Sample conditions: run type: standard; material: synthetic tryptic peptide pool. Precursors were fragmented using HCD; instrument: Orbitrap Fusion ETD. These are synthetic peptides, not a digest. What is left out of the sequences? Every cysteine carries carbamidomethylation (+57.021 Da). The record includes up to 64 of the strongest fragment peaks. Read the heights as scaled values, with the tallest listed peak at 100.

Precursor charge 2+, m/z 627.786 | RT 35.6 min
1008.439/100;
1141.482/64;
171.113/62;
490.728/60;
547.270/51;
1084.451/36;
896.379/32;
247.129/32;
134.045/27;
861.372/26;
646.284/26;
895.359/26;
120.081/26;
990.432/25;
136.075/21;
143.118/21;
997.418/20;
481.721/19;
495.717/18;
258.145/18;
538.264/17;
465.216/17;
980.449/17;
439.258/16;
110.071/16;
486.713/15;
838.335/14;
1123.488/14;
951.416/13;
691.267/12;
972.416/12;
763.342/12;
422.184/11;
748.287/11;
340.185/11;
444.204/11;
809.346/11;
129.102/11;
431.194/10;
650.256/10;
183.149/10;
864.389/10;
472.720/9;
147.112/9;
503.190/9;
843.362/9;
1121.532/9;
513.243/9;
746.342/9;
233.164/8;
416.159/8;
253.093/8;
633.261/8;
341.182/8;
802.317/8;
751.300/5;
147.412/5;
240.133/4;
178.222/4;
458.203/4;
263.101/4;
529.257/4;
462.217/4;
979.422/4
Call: LGSTSYHDFLD [99%]
Modifications: none
Chemical formula: C56H79N13O20
Bonds covered: 10 of 10
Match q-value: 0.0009
Precursor neutral mass: 1253.557 Da
Cleavage: one end was not made by the enzyme
Peaks accounted for:
Imm-H 110.071
Imm-F 120.081
y1 134.045
Imm-Y 136.075
a2 143.118
b2 171.113
b3-H2O 240.133
y2 247.129
internal HD 253.093
b3 258.145
internal DF 263.101
b4-H2O 341.182
internal YHD 416.159
b8-H2O²⁺ 422.184
b8²⁺ 431.194
b9-H2O²⁺ 495.717
internal SYHD 503.190
internal HDFL 513.243
y5 646.284
b7 746.342
y6 809.346
b8-H2O 843.362
b8 861.372
y7 896.379
y8-H2O 979.422
a9 980.449
b9-H2O 990.432
y8 997.418
b9 1008.439
y9 1084.451
b10 1121.532
y10 1141.482